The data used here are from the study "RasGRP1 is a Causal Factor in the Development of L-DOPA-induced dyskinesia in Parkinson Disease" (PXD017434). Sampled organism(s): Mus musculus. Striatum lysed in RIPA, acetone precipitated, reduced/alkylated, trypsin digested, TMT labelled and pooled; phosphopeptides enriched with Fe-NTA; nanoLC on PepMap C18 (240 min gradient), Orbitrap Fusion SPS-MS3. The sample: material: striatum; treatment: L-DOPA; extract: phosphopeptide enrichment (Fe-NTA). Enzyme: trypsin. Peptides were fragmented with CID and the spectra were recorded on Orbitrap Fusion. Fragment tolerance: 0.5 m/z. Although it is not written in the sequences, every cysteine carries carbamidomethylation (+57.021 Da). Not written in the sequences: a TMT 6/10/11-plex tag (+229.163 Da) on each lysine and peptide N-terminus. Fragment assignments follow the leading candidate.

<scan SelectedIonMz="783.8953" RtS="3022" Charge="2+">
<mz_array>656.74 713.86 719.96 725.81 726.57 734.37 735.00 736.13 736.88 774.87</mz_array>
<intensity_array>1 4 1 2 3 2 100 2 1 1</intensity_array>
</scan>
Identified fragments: 735.00 (p-H3PO4++)
Possible sequences:
  NLS[Phospho]SEEVARPR | speculative, 30%
  NLSS[Phospho]EEVARPR | speculative, 30%
  anything else | tentative, 40%
The peaks do not settle the modification site.